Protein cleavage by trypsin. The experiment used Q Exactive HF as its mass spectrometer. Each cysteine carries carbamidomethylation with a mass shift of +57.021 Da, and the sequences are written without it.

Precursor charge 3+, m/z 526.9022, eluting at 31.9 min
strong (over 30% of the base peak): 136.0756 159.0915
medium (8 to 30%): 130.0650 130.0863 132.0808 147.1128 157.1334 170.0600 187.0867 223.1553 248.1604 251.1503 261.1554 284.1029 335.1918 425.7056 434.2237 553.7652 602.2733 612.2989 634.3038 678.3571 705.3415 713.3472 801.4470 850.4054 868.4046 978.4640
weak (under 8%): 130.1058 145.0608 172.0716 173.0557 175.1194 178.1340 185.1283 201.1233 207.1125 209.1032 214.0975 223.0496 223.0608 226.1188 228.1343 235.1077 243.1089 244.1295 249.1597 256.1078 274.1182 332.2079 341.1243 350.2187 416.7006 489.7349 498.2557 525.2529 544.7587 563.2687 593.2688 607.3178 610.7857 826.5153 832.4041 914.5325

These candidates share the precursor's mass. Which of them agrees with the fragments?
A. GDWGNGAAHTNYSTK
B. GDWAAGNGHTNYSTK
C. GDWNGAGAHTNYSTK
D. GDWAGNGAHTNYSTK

Chosen: C (GDWNGAGAHTNYSTK). Number of matched b and y ions: 11 for A, 10 for B, 14 for C and 12 for D.

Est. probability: 99%
Peak annotations:
m/z 130.0863: y1-NH3
m/z 136.0756: imm. Y
m/z 145.0608: a2
m/z 147.1128: y1
m/z 172.0716: internal-NG
m/z 173.0557: b2
m/z 209.1032: internal-AH
m/z 243.1089: internal-NGA
m/z 248.1604: y2
m/z 335.1918: y3
m/z 341.1243: b3-H2O
m/z 416.7006: y7-H2O++
m/z 425.7056: y7++
m/z 489.7349: y9++
m/z 498.2557: y4
m/z 525.2529: y10++
m/z 544.7587: y11-H2O++
m/z 553.7652: y11++
m/z 602.2733: y12-NH3++
m/z 610.7857: y12++
m/z 612.2989: y5
m/z 713.3472: y6
m/z 850.4054: y7
m/z 978.4640: y9